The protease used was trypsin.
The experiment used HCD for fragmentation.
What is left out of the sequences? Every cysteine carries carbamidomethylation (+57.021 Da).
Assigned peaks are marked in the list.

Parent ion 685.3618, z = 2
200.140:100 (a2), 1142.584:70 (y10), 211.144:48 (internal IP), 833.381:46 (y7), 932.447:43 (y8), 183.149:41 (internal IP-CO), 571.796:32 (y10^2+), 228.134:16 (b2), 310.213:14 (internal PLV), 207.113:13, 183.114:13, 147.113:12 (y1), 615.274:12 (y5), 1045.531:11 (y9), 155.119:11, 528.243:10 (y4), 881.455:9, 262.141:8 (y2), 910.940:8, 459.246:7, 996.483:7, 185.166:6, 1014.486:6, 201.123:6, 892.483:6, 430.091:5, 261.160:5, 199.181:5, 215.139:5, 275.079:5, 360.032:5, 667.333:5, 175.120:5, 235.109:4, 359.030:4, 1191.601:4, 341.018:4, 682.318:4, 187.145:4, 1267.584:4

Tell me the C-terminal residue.
K, that is, lysine.

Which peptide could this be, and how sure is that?
* NIPLVFASHEDK	0.99

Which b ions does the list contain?
b2.

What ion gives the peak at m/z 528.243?
Identity of m/z 528.243: y4 - the last 4 residues (HEDK), charge 1+.